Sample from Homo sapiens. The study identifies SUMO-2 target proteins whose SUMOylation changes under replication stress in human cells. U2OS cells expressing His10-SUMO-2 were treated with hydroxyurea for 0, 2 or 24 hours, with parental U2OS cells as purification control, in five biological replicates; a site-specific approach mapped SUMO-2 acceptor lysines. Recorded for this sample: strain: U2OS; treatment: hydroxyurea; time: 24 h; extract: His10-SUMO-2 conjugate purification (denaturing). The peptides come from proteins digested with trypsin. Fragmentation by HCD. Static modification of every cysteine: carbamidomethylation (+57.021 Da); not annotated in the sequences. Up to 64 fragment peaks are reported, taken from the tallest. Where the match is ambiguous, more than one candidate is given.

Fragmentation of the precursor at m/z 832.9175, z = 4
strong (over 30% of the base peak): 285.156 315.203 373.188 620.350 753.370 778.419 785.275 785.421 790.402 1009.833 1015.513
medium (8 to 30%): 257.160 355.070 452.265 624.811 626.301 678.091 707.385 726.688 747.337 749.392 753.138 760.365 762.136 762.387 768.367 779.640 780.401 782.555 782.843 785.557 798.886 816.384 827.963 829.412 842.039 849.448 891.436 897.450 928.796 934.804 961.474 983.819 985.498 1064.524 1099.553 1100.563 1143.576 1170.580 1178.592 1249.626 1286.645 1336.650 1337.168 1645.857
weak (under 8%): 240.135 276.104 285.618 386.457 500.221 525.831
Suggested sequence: AAAAPFQTSQASASAPRHQPASASSTAASPAHPAK
Reliability: 90%
Monoisotopic mass: 3327.6345 Da; From protein: E1A-binding protein p400 (EP400, Q96L91); Organism: Homo sapiens; Precursor neutral mass: 3327.641 Da
Fragment matches:
- y31+++, 1015.51
- y8, 778.42
- int. PFQ, 373.19
- b4, 285.16
- y3, 315.20
- y6, 620.35
- y7, 707.39
- a4, 257.16
- y28++, 1336.65
- y28+++, 891.44
- b17-NH3++, 798.89
- y32++++, 779.64
- y9, 849.45
- y24+++, 762.39
- y25++, 1178.59
- y23++, 1099.55
- y4, 452.27
- int. AAP, 240.14